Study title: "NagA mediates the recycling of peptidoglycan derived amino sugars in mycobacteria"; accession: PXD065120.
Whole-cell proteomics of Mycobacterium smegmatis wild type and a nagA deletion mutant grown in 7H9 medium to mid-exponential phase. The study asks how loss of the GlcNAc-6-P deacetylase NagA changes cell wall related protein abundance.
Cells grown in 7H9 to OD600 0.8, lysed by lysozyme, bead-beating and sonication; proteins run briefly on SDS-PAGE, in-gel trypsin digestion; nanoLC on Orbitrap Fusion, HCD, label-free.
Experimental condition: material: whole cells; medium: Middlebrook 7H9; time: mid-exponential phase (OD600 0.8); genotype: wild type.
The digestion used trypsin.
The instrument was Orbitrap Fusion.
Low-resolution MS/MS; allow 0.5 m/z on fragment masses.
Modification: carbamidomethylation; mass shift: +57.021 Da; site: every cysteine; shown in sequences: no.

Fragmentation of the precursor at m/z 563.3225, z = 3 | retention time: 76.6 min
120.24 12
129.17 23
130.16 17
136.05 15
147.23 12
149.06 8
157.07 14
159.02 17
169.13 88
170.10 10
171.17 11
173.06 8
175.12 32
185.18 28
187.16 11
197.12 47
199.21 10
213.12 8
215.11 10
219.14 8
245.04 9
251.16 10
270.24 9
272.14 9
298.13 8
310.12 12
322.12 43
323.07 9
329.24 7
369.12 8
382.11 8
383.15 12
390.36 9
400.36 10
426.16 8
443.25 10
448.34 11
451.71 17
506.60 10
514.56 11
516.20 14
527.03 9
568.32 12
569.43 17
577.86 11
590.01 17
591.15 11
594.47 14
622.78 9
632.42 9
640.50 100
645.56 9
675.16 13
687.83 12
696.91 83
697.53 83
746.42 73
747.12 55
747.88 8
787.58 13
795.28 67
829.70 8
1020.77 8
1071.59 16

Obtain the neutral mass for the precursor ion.
Neutral mass = 3 × (m/z − 1.00728) = 1686.946 Da.

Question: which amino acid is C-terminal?
Arginine, written R.

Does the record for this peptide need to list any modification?
No reportable modification.

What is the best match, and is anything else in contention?
VPVLTFERPVVEFR 0.99

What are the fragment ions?
175.12 y1 | 322.12 y2 | 746.42 y6 | 451.71 y7^2 | 516.20 y8^2 | 590.01 y9^2 | 640.50 y10^2 | 696.91 y11^2 | 795.28 y13^2 | 197.12 b2 | 149.06 b3^2 | 329.24 b6^2 | 157.07 y1-H2O | 169.13 a2

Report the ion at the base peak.
m/z 640.50 represents y10^2, namely the last 10 residues (TFERPVVEFR), charge 2+.

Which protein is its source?
GCN5-related N-acetyltransferase (MSMEG_5221, A0R2S9), residues 168 to 181 (shared; other genes: 1).